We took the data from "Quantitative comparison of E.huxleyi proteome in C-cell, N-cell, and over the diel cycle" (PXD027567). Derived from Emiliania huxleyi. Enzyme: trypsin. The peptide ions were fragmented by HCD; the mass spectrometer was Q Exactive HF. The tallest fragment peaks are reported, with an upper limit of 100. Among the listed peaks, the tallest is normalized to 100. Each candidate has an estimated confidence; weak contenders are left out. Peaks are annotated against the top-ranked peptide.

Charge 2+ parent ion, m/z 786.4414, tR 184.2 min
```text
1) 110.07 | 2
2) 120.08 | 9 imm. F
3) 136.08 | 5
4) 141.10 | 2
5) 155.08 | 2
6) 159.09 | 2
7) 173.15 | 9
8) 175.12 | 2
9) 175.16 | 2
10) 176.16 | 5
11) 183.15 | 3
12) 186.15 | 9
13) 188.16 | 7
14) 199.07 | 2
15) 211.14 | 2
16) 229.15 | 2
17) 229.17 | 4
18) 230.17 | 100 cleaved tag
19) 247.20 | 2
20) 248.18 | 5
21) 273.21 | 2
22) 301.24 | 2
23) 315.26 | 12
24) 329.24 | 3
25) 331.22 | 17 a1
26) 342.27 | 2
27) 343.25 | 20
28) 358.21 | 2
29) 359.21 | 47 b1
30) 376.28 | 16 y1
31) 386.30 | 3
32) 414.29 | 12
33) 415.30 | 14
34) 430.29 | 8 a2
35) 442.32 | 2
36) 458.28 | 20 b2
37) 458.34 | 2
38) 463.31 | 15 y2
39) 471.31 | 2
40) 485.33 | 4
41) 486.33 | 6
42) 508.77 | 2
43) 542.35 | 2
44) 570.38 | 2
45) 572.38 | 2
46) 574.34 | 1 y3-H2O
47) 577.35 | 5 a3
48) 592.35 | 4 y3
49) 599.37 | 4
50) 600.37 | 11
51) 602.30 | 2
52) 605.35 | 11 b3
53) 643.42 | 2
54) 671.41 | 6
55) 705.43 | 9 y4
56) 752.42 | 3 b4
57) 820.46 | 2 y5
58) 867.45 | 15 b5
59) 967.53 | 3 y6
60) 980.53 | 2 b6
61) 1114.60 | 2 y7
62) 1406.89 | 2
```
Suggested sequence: [+229.1629]-EVFFDLESK[+229.1629]
Confidence in the match: 0.99
Mods: a TMT 6/10/11-plex tag on the N-terminus and a TMT 6/10/11-plex tag on K9
Precursor mass error: +2.2 ppm
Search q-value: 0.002
Precursor neutral mass: 1570.868 Da